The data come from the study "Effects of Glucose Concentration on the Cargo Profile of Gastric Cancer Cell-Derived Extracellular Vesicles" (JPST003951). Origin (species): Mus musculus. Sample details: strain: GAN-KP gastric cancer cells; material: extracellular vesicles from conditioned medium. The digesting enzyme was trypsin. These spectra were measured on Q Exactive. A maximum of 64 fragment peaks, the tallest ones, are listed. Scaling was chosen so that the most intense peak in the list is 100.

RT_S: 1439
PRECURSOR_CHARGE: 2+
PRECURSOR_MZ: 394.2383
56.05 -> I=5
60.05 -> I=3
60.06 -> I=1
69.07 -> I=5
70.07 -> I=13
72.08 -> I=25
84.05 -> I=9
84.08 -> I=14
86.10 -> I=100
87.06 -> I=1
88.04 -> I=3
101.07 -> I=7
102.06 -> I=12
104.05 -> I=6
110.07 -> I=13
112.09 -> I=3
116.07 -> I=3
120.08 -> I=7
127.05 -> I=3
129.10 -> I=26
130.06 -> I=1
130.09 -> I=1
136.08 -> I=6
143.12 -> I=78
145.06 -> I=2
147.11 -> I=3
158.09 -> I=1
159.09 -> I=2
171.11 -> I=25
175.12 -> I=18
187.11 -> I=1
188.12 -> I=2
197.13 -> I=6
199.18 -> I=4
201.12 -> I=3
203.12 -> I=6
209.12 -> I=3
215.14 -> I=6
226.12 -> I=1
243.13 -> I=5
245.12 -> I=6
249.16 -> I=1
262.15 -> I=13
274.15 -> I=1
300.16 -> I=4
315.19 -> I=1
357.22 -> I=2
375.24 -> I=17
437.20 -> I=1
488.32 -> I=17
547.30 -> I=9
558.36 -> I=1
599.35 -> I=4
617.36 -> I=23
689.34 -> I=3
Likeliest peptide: GLEIISR
Posterior probability: 98%
Modifications: none | Formula: C34H62N10O11 | Monoisotopic mass: 786.4600 Da | Mass error: +2.7 ppm | Share of listed intensity explained: 65% | Bonds covered: 5 of 6 | Stretches of unproven order: G1-L2
Annotation: imm S (60.05); imm E-H2O (84.05); imm L/I (86.10); imm E (102.06); imm R-NH3 (112.09); a(2) (143.12); y(1)-NH3 (158.09); b(2) (171.11); y(1) (175.12); internal IS (201.12); internal LE-CO (215.14); internal LE (243.13); y(2)-NH3 (245.12); y(2) (262.15); b(3) (300.16); y(3)-H2O (357.22); y(3) (375.24); y(4) (488.32); y(5)-H2O (599.35); y(5) (617.36)